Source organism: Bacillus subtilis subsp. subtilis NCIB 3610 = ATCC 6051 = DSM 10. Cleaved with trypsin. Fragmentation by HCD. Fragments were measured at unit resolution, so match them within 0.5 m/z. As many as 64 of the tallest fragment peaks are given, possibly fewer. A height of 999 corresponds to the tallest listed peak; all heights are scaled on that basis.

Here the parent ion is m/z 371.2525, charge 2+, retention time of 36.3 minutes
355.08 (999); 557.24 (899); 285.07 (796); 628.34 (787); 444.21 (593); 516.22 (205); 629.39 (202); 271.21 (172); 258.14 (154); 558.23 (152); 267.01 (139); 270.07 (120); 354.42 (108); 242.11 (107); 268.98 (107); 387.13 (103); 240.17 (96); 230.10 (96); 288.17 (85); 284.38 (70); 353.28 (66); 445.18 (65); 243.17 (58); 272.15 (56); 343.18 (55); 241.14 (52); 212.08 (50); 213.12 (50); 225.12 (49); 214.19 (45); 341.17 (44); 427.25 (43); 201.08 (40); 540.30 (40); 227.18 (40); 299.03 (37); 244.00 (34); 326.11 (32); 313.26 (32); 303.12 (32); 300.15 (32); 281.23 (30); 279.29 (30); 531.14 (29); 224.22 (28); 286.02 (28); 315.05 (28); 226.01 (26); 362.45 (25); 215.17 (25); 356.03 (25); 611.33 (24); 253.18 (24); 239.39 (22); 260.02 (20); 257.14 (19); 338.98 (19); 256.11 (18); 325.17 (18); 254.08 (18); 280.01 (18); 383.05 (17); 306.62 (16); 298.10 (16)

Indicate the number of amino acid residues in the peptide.
Residue count: 7.

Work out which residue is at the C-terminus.
Arginine, symbol R.

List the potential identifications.
IALGVIR
Probability: 0.99

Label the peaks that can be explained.
270.07,y2-H2O or a3
288.17,y2
355.08,b4
356.03,b4+i
387.13,y3
444.21,y4
445.18,y4+i
540.30,y5-NH3
557.24,y5
558.23,y5+i
611.33,y6-NH3
628.34,y6
629.39,y6+i

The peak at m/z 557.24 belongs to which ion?
The peak at m/z 557.24 is y5: the last 5 residues (LGVIR), charge 1+.

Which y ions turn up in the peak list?
y2, y3, y4, y5 and y6.